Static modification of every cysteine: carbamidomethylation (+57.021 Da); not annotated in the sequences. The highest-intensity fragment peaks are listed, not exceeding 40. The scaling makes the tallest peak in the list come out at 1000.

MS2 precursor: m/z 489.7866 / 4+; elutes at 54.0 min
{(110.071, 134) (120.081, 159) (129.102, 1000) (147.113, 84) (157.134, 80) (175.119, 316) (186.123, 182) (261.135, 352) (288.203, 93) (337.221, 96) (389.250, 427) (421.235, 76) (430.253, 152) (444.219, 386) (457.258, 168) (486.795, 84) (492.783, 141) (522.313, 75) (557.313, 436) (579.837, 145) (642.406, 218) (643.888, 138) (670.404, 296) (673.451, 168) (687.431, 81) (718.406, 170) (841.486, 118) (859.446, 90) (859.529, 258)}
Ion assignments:
mz,ion
175.119,y1
288.203,y2
389.250,y3
337.221,y6^2
430.253,y8^2
486.795,y9^2
522.313,y10^2
444.219,b4
457.258,b8^2
186.123,y3-H2O^2
841.486,y8-H2O
Possible peptides:
  GRTELLKDAIGEGKVTLR [firm]
Mods: none; Monoisotopic mass: 1955.1164 Da; Precursor error: +0.5 ppm; Matched intensity: 34%; Bonds covered: 8 of 17; Observed mass: 1955.117 Da; Order not shown by the fragments: G1-E4, L5-D8, G11-E12, G13-V15

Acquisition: The specimen is from Homo sapiens. The sample: clinical group: histologically normal; time: adult; material: frontal cortex; extract: basic reversed-phase peptide fractionation; method: basic reversed-phase fractionation, LTQ Orbitrap Elite; fraction: 16. Digestion enzyme: trypsin. The experiment used HCD for fragmentation.